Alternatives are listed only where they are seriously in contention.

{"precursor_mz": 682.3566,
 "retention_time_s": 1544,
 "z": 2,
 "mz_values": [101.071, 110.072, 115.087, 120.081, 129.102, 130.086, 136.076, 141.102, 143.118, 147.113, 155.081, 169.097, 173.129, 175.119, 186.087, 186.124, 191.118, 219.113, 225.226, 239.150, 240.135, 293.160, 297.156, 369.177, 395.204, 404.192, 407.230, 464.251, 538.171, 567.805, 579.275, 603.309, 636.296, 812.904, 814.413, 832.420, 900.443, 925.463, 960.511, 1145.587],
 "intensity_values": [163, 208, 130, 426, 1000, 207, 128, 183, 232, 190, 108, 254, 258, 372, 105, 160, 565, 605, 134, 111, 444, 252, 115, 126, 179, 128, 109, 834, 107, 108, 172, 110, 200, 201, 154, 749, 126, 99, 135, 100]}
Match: AFGQKPVGN[+0.9840]GPYK
Estimated confidence: near certain
Species: Streptomyces peucetius; Measured neutral mass: 1362.699 Da; Order not shown by the fragments: A1-F2, G3-Q4, P6-V7, P11-Y12
Ion assignments: 147.11 y1 | 407.23 y3 | 464.25 y4 | 579.28 y5 | 636.30 y6 | 832.42 y8 | 960.51 y9 | 1145.59 y11 | 219.11 b2 | 404.19 b4 | 900.44 b9 | 129.10 y1-H2O | 130.09 y1-NH3 | 191.12 a2 | 155.08 int GP | 186.09 int GQ | 369.18 int PVGN[+0.9840] | 101.07 imm. Q | 120.08 imm. F | 136.08 imm. Y

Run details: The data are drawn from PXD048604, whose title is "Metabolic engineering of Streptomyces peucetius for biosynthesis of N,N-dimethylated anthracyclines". Sample organism: Streptomyces peucetius subsp. caesius. The protease here was trypsin. Which instrument and fragmentation? Q Exactive HF and HCD.